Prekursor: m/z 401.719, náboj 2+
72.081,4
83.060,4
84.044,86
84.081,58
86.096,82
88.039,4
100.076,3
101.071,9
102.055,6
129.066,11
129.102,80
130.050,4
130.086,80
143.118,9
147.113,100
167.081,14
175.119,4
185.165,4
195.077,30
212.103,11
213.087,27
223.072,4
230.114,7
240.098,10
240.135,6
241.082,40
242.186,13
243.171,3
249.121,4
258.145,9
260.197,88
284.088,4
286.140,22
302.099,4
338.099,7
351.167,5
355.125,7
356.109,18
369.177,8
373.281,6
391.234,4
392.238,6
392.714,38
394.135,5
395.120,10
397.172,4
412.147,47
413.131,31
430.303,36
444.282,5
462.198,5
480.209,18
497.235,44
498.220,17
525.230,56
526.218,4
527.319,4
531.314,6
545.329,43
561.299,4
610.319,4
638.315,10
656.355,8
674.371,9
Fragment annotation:
147.113 → y1 +K
260.197 → y2 +L
373.281 → y3 +I
430.303 → y4 +G
545.329 → y5 +D
674.371 → y6 +E
129.102 → y1-H2O
130.086 → y1-NH3
242.186 → y2-H2O
243.171 → y2-NH3
527.319 → y5-H2O
240.098 → b2-H2O
241.082 → b2-NH3
355.125 → b3-H2O
356.109 → b3-NH3
412.147 → b4-H2O
413.131 → b4-NH3
525.230 → b5-H2O
526.218 → b5-NH3
638.315 → b6-H2O
101.071 → a1
230.114 → a2
392.714 → precursor-H2O(2+)
284.088 → int(EDG-H2O)
286.140 → int(DGI)
302.099 → int(EDG)
84.044 → E-H2O immonium
84.081 → K-NH3 immonium
86.096 → L/I immonium
88.039 → D immonium
102.055 → E immonium
Suggested sequence: QEDGILK
Probability: 0.99
Modifications: none; Calculated mass: 801.4232 Da; Intensity explained: 77%; Backbone bonds with an ion: 6 of 6; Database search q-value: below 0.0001; Measured neutral mass: 801.423 Da; Residues whose order the peaks leave open: none

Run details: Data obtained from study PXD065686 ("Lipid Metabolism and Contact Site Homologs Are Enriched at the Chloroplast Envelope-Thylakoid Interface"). Taxon: Lathyrus oleraceus. Sample conditions: material: chloroplast membrane fraction; extract: sucrose gradient membrane fraction, in-gel tryptic digest. Enzymatic digestion was performed using trypsin. Mass spectrometer used: Orbitrap Eclipse.